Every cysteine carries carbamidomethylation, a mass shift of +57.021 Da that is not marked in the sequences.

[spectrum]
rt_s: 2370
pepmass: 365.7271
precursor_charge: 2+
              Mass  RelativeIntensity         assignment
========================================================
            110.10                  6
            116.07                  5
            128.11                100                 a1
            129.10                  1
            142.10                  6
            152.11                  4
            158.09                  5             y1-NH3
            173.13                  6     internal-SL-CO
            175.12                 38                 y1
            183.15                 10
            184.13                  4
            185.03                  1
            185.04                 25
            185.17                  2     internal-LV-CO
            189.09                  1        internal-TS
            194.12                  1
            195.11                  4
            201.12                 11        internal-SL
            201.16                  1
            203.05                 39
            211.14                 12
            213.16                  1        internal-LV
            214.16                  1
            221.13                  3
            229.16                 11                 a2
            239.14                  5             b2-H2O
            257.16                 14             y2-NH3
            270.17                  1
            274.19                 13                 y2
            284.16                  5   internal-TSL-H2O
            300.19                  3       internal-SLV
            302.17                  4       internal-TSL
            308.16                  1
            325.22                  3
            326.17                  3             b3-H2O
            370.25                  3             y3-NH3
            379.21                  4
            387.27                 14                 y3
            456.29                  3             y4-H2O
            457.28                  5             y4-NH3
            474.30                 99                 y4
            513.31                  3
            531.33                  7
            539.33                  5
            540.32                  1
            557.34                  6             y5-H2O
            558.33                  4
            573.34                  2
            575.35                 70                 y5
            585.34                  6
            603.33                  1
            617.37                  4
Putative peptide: [Acetyl]-LTSLVR (0.90); alternatively [Acetyl]-ITSLVR (0.05)
The I/L forms fit the peaks equally well.
PTMs: acetylation on the N-terminus | Chemical formula: C32H59N9O10 | Precursor error: +1.6 ppm | Matched intensity: 72% | Cleavages seen: 5 of 5 | Observed mass: 729.440 Da | Order taken from the database: none

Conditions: This sample is of Homo sapiens origin. Proteins were proteolysed with trypsin. These are HCD spectra.